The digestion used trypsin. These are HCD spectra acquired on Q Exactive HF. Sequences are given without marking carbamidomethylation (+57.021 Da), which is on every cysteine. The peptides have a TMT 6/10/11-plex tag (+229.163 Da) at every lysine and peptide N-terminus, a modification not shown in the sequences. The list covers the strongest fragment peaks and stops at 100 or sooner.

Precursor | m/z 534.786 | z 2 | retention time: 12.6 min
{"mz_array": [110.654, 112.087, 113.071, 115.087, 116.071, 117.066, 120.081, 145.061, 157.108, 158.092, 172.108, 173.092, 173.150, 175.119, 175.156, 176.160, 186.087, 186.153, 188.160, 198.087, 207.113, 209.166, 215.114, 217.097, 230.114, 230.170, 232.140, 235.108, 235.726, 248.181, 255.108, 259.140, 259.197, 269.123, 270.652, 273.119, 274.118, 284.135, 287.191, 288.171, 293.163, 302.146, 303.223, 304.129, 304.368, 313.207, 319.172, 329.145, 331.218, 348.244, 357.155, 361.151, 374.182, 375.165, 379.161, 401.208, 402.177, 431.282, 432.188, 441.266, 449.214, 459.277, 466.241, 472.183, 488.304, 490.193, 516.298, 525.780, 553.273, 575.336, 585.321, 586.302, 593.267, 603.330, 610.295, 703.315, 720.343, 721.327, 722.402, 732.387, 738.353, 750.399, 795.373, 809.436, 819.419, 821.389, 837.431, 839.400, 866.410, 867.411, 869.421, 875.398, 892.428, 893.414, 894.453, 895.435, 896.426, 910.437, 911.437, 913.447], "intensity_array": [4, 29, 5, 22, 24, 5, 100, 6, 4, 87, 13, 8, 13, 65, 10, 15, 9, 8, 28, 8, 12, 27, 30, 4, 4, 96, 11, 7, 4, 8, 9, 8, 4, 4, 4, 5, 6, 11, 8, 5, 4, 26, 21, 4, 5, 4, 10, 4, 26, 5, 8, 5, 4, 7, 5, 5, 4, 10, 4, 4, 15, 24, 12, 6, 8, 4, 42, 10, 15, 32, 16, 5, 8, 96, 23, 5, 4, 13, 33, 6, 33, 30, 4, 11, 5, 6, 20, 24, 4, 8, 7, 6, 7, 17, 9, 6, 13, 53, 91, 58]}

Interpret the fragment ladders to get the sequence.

With m/z 534.786 and charge 2+, the precursor has a neutral mass of 1067.557 Da.

y ladder (C-terminus first), start = water + proton (19.018):
y1 175.119: +156.101 = R
y2 232.140: +57.021 = G
y3 319.172: +87.032 = S
y4 466.241: +147.069 = F
y5 553.273: +87.032 = S
y6 610.295: +57.022 = G
y7 738.353: +128.058 = Q
From the last y ion up to MH+: 330.21 = T with the terminal +229.16

Series: b; read from: N-terminus; start: a proton (1.007):
b1 331.218: +330.211 = T with the terminal +229.16
b2 459.277: +128.059 = Q
b3 516.298: +57.021 = G
b4 603.330: +87.032 = S
b5 750.399: +147.069 = F
b6 837.431: +87.032 = S
b7 894.453: +57.022 = G
What is left from the last b ion to MH+ less water: 156.10 = R

Answer: the peptide is TQGSFSGR, with calculated mass 1067.556 Da.

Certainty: almost certain
Assigned peaks: immonium R-NH3 (112.09), internal GS-CO (117.07), immonium F (120.08), internal GS (145.06), y(1)-H2O (157.11), y(1)-NH3 (158.09), y(1) (175.12), internal QG (186.09), internal SF-CO (207.11), y(2)-NH3 (215.11), internal SF-H2O (217.10), cleaved tag (230.17), y(2) (232.14), internal SF (235.11), internal QGS-H2O (255.11), internal QGS (273.12), y(3)-NH3 (302.15), a(1) (303.22), y(3) (319.17), b(1) (331.22), internal GSFS (379.16), a(2) (431.28), b(2)-H2O (441.27), y(4)-NH3 (449.21), b(2) (459.28), y(4) (466.24), a(3) (488.30), b(3) (516.30), p-H2O^2 (525.78), y(5) (553.27), a(4) (575.34), b(4)-H2O (585.32), b(4)-NH3 (586.30), y(6)-NH3 (593.27), b(4) (603.33), y(6) (610.30), y(7)-H2O (720.34), y(7)-NH3 (721.33), a(5) (722.40), b(5)-H2O (732.39), y(7) (738.35), b(5) (750.40), a(6) (809.44), b(6)-H2O (819.42), b(6) (837.43), b(7) (894.45)